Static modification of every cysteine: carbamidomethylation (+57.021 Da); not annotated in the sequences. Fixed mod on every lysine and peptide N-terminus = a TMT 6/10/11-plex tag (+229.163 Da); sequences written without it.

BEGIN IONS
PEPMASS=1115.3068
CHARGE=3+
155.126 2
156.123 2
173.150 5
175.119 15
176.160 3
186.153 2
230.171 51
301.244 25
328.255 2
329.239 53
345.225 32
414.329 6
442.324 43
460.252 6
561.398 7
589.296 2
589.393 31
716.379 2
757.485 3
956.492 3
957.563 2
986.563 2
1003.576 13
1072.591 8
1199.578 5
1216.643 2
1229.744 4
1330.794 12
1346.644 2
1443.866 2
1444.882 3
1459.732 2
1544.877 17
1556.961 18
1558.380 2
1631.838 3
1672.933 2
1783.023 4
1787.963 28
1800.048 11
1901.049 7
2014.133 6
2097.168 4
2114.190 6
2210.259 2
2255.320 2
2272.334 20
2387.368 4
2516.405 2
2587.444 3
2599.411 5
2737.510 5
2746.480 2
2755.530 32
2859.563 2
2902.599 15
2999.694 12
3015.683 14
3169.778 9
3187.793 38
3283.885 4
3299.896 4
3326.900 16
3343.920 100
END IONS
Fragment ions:
* 3343.920 = precursor
* 329.239 = b1
* 230.171 = intact tag
* 442.324 = b2
* 2755.530 = y21
* 345.225 = y3
* 589.393 = b3
* 1787.963 = b12
* 301.244 = a1
* 2272.334 = y16
* 1556.961 = y12
* 1544.877 = b10
* 2902.599 = y22
* 175.119 = y1
* 3015.683 = y23
* 1003.576 = y7
* 1330.794 = y10
* 2999.694 = b21
* 1800.048 = y14
* 1072.591 = b8
* 561.398 = a3
* 1901.049 = b13
* 414.329 = a2
* 460.252 = y4
* 2014.133 = b14
* 2737.510 = y21-18
* 2387.368 = y17
* 1229.744 = y9
* 1783.023 = y14-17
* 2097.168 = b15-18
* 2587.444 = y19
* 757.485 = b5
* 1444.882 = y11 iso1
* 716.379 = int DKDQ
* 589.296 = y5
* 1672.933 = b11
* 957.563 = b7
* 2516.405 = y18
* 2255.320 = y16-17
* 2210.259 = b16-18
* 1443.866 = y11
Candidates: {"VIFPAAEDKDQDLITIIGKEDAVR": "99%"}
Chemical formula: C142[13C]12H254N33[15N]3O45
Precursor mass error: -0.6 ppm
Intensity explained: 84%
Bonds covered: 18 of 23
Source protein: Vigilin (HDLBP, Q00341)
Organism: Homo sapiens
Order taken from the database: P4-A5, K9-D10, G18-K19, A22-V23

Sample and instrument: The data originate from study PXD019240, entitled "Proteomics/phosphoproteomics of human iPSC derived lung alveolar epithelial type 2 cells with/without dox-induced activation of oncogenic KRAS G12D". Origin (species): Homo sapiens. Sample details: strain: iPSC line with NKX2-1 GFP and SFTPC tdTomato reporters; material: iPSC-derived alveolar epithelial type 2 cells; genotype: doxycycline-inducible KRAS G12D in AAVS1; extract: whole proteome; tmt mix: doxycycline vs vehicle. The protein sample was treated with trypsin for digestion. The data come from Q Exactive HF-X. Where isotope peaks gave a fragment's charge, it was converted to its singly charged m/z.